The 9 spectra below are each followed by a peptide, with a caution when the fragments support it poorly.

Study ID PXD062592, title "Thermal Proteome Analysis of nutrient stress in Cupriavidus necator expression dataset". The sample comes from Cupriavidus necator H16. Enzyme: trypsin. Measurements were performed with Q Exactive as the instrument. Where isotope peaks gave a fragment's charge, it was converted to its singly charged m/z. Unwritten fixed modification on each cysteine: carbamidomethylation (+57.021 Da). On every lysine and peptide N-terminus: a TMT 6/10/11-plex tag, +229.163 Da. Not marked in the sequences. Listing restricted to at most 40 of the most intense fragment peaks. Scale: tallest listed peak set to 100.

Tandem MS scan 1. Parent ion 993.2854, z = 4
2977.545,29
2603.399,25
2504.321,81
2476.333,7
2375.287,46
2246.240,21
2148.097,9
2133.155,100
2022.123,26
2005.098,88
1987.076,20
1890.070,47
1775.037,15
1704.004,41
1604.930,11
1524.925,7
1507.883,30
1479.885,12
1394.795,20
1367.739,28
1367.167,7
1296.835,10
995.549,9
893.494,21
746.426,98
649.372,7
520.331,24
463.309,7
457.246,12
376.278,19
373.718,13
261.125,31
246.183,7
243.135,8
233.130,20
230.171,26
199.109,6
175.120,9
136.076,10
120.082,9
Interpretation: KFRDQFNLPVADDQLEEVPYITFPEGSK (50%) or KFRDQFNIPVADDQLEEVPYITFPEGSK (50%)
The I/L forms fit the peaks equally well.
Fragment assignments (first sequence): Imm-F 120.082, Imm-Y 136.076, whole tag 230.171, int PY-CO 233.130, int LE 243.135, int PY 261.125, y5++ 373.718, y1 376.278, y2 463.309, y3 520.331, y4 649.372, y5 746.426, y6 893.494, y10 1367.739, b7 1394.795, a8 1479.885, b8 1507.883, b9 1604.930, b10 1704.004, b11 1775.037, b12 1890.070, b13-H2O 1987.076, b13 2005.098, b14 2133.155, b15 2246.240, b16 2375.287, a17 2476.333, b17 2504.321, b18 2603.399

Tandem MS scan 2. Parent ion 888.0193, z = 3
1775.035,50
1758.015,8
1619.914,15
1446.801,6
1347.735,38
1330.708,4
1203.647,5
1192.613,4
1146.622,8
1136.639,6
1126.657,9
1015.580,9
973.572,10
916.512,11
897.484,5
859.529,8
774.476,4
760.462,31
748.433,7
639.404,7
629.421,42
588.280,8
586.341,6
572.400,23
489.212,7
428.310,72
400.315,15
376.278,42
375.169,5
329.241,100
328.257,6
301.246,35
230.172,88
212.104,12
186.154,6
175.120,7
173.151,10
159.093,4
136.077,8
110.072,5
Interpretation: not identified

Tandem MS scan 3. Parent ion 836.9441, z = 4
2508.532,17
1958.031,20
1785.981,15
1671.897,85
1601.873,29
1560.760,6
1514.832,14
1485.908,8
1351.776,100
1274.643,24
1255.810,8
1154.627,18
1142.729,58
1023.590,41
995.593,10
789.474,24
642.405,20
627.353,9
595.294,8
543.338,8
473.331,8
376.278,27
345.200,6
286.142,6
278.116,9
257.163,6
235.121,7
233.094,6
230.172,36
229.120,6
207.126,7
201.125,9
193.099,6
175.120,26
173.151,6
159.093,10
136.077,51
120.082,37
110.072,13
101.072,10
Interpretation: unidentified

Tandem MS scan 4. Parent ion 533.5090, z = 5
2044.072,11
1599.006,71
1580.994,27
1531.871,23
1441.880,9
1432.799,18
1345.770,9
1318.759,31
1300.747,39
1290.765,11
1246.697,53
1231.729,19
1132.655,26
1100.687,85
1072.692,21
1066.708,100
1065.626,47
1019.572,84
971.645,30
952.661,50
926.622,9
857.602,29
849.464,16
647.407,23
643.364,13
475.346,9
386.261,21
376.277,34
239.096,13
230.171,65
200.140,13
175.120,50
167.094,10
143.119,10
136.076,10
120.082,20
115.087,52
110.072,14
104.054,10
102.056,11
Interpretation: unassigned

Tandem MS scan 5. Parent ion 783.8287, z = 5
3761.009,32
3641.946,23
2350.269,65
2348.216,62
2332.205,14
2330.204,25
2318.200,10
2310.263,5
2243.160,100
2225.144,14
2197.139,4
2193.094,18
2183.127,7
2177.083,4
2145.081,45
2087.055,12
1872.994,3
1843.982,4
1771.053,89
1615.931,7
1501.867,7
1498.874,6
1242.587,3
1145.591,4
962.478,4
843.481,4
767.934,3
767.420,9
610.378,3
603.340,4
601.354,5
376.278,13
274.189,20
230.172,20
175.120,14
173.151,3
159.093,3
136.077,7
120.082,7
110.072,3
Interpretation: NTGVIESMKDFYWDIRPKPEFGTIEVR (90%)
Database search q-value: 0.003 | Order not fixed by the main ion series: N1-V4, I5-E6, S7-D10, F11-Y12, W13-D14, I15-R16, P17-E25
Fragment assignments: Imm-F 120.082, Imm-Y 136.077, Imm-W 159.093, y1 175.120, whole tag 230.172, y2 274.189, b4 601.354, b10++ 767.420, b6 843.481, y11 1501.867, y13 1771.053, b12 1843.982, b14 2145.081, b25 3641.946

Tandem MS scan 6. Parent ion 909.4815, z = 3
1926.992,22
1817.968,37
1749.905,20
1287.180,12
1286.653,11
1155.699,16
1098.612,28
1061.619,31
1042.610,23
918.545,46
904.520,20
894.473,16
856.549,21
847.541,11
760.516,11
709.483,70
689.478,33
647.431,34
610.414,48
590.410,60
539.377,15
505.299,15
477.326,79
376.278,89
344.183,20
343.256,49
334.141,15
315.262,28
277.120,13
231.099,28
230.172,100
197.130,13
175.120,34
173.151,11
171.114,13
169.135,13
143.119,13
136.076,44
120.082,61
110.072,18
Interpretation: GAFPLFDANAYLQSGFAGRLPER (60%)
Fragment assignments: Imm-F 120.082, Imm-Y 136.076, y1 175.120, whole tag 230.172, b3 505.299, y16 1749.905

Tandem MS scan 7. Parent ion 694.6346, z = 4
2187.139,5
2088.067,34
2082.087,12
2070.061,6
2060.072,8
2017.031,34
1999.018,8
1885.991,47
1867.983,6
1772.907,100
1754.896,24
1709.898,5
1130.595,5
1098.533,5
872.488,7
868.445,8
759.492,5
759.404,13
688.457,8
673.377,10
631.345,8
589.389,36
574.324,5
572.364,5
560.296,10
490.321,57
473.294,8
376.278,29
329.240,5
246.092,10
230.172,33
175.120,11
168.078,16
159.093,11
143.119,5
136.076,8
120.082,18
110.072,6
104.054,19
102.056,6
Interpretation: FISLPYSLEMNDTIAYVVNK (60%)
Fragment assignments: Imm-E 102.056, Imm-M 104.054, Imm-F 120.082, Imm-Y 136.076, whole tag 230.172, y1 376.278, y2-NH3 473.294, b2 490.321, y3-NH3 572.364, y3 589.389, y4 688.457, a16 2060.072, b16-H2O 2070.061, b16 2088.067, b17 2187.139

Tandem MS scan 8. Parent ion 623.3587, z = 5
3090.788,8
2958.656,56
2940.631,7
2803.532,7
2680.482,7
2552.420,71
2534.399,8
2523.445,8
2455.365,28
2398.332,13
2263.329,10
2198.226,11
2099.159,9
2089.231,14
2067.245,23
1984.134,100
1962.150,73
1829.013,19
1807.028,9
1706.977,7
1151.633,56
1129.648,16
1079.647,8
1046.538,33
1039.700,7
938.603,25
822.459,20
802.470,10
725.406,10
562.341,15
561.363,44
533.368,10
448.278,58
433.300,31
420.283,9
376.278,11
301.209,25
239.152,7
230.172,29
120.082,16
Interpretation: ETHMKQAEQAIVAVVTGGSRGAGK (45%)
Fragment assignments: whole tag 230.172, y1 376.278, y2 433.300, y4 561.363, b20-H2O 2534.399, b20 2552.420, b22 2680.482

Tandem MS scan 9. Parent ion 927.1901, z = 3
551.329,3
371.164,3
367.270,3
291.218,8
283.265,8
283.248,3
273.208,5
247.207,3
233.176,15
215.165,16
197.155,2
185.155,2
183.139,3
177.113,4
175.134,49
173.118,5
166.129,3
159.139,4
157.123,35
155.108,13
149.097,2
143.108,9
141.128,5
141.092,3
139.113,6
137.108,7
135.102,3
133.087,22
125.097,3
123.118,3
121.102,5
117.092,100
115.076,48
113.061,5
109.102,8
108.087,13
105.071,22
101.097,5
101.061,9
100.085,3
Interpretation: no peptide assigned